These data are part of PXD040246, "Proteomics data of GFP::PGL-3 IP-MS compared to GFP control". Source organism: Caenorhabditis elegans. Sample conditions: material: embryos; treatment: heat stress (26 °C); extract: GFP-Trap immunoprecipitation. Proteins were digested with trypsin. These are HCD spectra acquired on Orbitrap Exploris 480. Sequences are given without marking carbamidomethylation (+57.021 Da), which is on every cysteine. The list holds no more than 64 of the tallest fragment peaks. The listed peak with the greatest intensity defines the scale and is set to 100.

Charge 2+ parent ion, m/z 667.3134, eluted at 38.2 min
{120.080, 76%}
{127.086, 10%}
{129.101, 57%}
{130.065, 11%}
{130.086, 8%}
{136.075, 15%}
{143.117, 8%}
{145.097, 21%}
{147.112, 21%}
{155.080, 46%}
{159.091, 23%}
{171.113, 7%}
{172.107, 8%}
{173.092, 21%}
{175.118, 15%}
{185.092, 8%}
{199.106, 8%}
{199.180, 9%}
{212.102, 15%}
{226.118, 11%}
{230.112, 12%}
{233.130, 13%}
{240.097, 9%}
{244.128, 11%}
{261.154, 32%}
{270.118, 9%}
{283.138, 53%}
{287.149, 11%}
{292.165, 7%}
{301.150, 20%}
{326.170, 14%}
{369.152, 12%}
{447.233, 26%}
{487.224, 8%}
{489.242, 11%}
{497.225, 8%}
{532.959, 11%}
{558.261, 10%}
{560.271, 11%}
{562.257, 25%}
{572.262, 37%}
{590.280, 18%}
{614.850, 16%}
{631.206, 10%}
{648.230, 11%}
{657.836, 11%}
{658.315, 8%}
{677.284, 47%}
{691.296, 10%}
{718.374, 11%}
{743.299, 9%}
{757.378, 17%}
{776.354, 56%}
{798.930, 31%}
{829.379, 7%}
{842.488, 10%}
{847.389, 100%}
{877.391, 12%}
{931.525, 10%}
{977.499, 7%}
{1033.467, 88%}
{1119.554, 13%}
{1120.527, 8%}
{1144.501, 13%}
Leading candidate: ATQWAVDDWNK
Estimated confidence: 0.99
Mods: none; Monoisotopic mass: 1332.6099 Da; Error: +1.8 ppm; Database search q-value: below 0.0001; From protein: Amine oxidase domain-containing protein (glf-1, G5ECS4); Residues: 77-87; Taxon: Caenorhabditis elegans; Observed mass: 1332.612 Da
Annotated peaks:
ion	m/z
y1-H2O	129.101
y1-NH3	130.086
internal AV-CO	143.117
a2	145.097
y1	147.112
b2-H2O	155.080
imm(W)	159.091
internal AV	171.113
b2	173.092
internal TQ-H2O	212.102
internal TQ	230.112
y2-NH3	244.128
y2	261.154
b3-H2O	283.138
b3	301.150
y3	447.233
b4	487.224
b5	558.261
y4	562.257
y9-H2O 2+	572.262
y5	677.284
y6	776.354
y7-H2O	829.379
y7	847.389
y8	1033.467
y9-NH3	1144.501